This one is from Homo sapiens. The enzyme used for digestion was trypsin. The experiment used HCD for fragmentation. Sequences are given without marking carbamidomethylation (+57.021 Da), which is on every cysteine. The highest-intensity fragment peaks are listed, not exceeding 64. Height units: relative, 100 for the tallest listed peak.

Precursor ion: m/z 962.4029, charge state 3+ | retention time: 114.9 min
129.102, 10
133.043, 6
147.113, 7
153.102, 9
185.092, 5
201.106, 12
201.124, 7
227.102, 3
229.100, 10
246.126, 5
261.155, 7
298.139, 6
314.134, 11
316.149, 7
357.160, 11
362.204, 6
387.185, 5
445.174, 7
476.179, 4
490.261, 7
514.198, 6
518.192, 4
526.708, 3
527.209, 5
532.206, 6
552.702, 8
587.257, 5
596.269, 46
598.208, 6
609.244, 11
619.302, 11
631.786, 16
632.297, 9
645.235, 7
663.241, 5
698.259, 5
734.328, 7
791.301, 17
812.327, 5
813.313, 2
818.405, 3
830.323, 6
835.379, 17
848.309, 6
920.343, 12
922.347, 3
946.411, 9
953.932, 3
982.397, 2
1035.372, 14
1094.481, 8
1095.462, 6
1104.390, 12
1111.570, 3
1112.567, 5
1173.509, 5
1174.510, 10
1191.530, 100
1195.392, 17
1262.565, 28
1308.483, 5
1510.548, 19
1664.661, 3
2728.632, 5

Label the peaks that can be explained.
1191.53,y10
596.27,y10++
1262.57,y11
1510.55,b13
1195.39,b10
791.30,b7
835.38,y7
631.79,y11++
1035.37,b9
201.11,int PM-CO
920.34,b8
314.13,b3
357.16,int PMQ
619.30,y5
1174.51,y10-NH3
229.10,int PM
129.10,y1-H2O
946.41,y8-NH3
1094.48,y9
147.11,y1
261.16,y2
645.24,b6-H2O
201.12,int IS
316.15,int ISD
445.17,b4
490.26,y4
734.33,y6
298.14,int ISD-H2O
362.20,y3
532.21,b5
133.04,imm(C(cam))
514.20,b5-H2O
663.24,b6
1308.48,b11
587.26,y10-H2O++
1173.51,y10-H2O
387.19,int SDIA
185.09,b2
518.19,int EDCI
476.18,int SMQE
227.10,int PE

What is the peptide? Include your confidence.
SPEMSMQEDCISDIAPMQTDEQTNK - 0.98

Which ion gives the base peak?
Assignment for m/z 1191.530: y10, i.e. the last 10 residues (PMQTDEQTNK), charge 1+.

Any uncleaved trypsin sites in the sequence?
Missed sites: 0.

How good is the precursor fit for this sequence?
The mass error is -0.1 ppm, as the calculated m/z is 962.4030.

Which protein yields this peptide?
Protein O-GlcNAcase (OGA, O60502), residues 511 to 535.